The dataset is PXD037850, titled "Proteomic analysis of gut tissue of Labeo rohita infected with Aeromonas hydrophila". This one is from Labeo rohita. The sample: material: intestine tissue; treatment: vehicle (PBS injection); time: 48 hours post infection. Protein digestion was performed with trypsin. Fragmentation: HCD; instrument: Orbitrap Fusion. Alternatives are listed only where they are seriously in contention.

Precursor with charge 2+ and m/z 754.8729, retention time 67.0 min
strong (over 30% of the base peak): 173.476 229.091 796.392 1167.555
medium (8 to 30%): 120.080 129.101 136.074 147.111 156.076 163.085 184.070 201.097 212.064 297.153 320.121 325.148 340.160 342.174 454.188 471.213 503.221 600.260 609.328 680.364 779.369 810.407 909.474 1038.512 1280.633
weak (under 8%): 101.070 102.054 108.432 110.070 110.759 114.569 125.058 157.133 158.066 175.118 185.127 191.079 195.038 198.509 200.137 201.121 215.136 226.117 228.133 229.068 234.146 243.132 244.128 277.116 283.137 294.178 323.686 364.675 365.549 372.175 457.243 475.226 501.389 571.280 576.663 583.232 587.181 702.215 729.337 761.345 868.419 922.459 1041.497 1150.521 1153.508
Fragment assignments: 147.111: y1+ | 294.178: y2+ | 457.243: y3+ | 571.280: y4+ | 796.392: y6+ | 909.474: y7+ | 1038.512: y8+ | 1167.555: y9+ | 1280.633: y10+ | 229.091: b2+ | 342.174: b3+ | 471.213: b4+ | 600.260: b5+ | 129.101: y1-H2O+ | 779.369: y6-NH3+ | 1150.521: y9-NH3+ | 212.064: b2-NH3+ | 325.148: b3-NH3+ | 454.188: b4-NH3+ | 583.232: b5-NH3+ | 201.097: a2+ | 200.137: internal NI-CO | 215.136: internal IE-CO | 226.117: internal PQ | 228.133: internal NI | 243.132: internal IE | 340.160: internal PQN | 372.175: internal IEE | 503.221: internal PQNY | 101.070: imm. Q | 102.054: imm. E | 120.080: imm. F | 136.074: imm. Y
Assignment: NNIEEIPQNYFK, probability 99%
Chemical formula: C68H101N17O22 | Monoisotopic mass: 1507.7307 Da | Cleavages seen: 9 of 11 | Precursor neutral mass: 1507.731 Da | Order taken from the database: P7-Q8